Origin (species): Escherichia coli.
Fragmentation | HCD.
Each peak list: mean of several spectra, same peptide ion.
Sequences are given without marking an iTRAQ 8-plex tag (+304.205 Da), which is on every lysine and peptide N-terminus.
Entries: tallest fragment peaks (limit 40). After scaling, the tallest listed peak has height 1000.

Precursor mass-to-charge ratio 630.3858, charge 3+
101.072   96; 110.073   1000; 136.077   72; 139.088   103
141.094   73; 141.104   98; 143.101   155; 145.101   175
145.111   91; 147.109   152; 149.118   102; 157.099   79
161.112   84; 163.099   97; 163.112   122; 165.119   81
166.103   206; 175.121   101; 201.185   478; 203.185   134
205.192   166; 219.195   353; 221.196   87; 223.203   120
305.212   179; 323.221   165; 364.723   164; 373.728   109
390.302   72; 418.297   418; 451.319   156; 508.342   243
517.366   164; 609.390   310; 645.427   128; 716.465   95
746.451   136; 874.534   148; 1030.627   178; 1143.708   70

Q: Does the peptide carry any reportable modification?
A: No modifications to list.

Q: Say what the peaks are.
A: 101.072 Q immonium, 110.073 H immonium, 157.099 int GV, 305.212 intact tag, 364.723 y4-18(2+), 373.728 y4(2+), 390.302 a1, 418.297 b1, 451.319 y1, 508.342 y2, 517.366 b2, 609.390 y3, 645.427 b3, 716.465 b4, 746.451 y4, 874.534 b6, 1030.627 b8, 1143.708 b9

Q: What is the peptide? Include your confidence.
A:
* IVQATGVGLHTGK | 99%

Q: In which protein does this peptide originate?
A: UDP-3-O-acyl-N-acetylglucosamine deacetylase (lpxC, P0A725), residues 10 to 22.

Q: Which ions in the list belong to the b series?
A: b1, b2, b3, b4, b6, b8 and b9.